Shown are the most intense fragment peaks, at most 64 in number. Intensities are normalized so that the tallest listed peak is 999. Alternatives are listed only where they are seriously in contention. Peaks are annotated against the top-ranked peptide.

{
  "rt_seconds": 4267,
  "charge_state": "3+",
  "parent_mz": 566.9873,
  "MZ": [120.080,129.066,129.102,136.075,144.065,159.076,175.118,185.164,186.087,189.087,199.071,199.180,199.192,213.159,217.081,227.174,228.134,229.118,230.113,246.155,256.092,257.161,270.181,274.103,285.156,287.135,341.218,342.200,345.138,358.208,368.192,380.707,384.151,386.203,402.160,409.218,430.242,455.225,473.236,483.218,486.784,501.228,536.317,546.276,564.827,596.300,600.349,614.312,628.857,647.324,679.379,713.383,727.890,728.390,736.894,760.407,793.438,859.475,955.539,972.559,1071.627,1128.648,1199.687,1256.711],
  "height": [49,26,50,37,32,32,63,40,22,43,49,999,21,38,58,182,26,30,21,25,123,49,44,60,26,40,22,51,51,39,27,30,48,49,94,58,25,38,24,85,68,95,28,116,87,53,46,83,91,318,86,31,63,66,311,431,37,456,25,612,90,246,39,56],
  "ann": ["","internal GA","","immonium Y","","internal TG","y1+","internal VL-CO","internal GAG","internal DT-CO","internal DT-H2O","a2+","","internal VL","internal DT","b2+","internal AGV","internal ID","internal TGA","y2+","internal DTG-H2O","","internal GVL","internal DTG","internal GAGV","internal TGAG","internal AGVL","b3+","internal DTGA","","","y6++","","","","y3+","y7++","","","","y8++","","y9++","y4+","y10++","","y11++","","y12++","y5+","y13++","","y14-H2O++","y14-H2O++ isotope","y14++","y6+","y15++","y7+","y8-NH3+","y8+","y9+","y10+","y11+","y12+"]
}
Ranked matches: {"LIDTGAGVLVITHYAR": "99%"}
Chemical formula: C77H127N21O22 | Precursor mass error: -3.8 ppm | Intensity explained: 86% | Backbone bonds with an ion: 15 of 15 | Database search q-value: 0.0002 | Source protein: Putative FeS assembly ATPase SufC (sufC, A0A060HL39) | Location: 198-213 | Measured neutral mass: 1697.940 Da

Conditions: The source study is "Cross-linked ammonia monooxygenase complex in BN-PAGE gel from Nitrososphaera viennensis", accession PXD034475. The sample is from Nitrososphaera viennensis EN76. The study investigates the subunit composition and structure of the archaeal ammonia monooxygenase (AMO) complex. This dataset holds the in-gel DSSO cross-linking of the AMO band cut from a blue-native PAGE gel of Nitrososphaera viennensis membrane extracts, one sample measured with and without FAIMS at several compensation voltages. Recorded for this sample: strain: EN76; material: membrane protein complex (ammonia monooxygenase band); treatment: DSSO cross-linking; medium: freshwater medium with ammonium chloride and pyruvate, continuous culture; extract: DDM membrane extract, BN-PAGE band 7. Protease: trypsin. Instrument = Q Exactive HF; fragmentation = HCD.